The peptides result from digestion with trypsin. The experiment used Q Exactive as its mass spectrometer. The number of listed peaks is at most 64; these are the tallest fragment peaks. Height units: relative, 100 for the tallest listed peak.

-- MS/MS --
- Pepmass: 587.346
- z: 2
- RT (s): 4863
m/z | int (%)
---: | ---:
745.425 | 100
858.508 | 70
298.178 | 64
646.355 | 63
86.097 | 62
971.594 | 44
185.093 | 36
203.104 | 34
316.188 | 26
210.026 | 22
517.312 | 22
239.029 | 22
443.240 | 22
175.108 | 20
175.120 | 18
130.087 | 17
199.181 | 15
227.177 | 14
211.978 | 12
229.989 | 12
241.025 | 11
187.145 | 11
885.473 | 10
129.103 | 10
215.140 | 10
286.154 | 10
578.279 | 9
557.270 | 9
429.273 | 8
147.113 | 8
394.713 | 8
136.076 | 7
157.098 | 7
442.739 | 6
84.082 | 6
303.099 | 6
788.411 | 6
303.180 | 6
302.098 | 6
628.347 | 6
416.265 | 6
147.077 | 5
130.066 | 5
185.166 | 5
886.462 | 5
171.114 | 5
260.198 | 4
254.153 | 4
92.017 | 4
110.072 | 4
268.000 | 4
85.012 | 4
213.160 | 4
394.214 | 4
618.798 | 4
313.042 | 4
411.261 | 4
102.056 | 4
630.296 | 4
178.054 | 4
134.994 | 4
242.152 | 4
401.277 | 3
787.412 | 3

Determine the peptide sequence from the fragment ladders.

The neutral mass is 1172.677 Da for the 2+ precursor at m/z 587.346.

Take water plus a proton (19.018) as the start and read the y series from the C-terminus:
y1 175.120: +156.102 = R
y2 303.180: +128.060 = Q
y3 416.265: +113.085 = L/I
y4 517.312: +101.047 = T
y5 646.355: +129.043 = E
y6 745.425: +99.070 = V
y7 858.508: +113.083 = L/I
y8 971.594: +113.086 = L/I
From the last y ion up to MH+: 202.09 = possibly A + M, or T + T (order not shown)

Here is the b series, read from the N-terminus and starting from a proton (1.007):
b2 203.104: +202.097 = possibly A + M, or T + T (order not shown)
b3 316.188: +113.084 = L/I
b4 429.273: +113.085 = L/I

These singly charged ions give only part of the sequence: <gap 202.097>LLVETLQR. I and L are not distinguished.

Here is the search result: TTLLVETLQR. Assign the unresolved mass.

TT accounts for the 202.097 gap (calc. 202.095).
Total: 1172.676 Da calculated, 1172.677 Da from the precursor.

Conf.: very strong
Matched peaks: 175.120: y1 | 303.180: y2 | 416.265: y3 | 517.312: y4 | 646.355: y5 | 745.425: y6 | 858.508: y7 | 971.594: y8 | 203.104: b2 | 316.188: b3 | 429.273: b4 | 286.154: y2-NH3 | 628.347: y5-H2O | 185.093: b2-H2O | 298.178: b3-H2O | 411.261: b4-H2O | 175.108: a2 | 401.277: a4 | 185.166: internal LV-CO | 187.145: internal TL-CO | 199.181: internal LL-CO | 213.160: internal LV | 215.140: internal TL | 227.177: internal LL | 242.152: internal LQ | 86.097: Imm-L/I | 102.056: Imm-E